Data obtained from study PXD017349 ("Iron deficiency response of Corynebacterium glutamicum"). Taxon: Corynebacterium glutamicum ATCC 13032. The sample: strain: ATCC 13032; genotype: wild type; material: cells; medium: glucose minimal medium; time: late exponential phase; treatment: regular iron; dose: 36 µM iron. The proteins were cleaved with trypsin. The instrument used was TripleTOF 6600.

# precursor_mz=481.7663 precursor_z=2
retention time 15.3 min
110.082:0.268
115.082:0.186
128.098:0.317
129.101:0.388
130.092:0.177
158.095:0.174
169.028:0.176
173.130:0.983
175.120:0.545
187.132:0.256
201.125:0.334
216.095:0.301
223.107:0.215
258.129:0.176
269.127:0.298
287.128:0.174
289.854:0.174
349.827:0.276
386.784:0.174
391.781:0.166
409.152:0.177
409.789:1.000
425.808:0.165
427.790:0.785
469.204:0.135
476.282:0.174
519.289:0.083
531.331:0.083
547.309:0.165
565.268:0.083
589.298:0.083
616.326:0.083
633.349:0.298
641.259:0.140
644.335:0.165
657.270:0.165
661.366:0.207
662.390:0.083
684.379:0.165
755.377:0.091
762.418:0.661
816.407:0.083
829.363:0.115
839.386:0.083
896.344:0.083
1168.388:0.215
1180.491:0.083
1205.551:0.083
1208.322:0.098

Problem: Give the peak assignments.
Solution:
158.095 → y1-NH3
173.130 → a2
175.120 → y1
201.125 → b2
476.282 → y4
644.335 → y6-NH3
661.366 → y6
762.418 → y7

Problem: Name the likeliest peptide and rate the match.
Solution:
1) TVTNASTLR	99%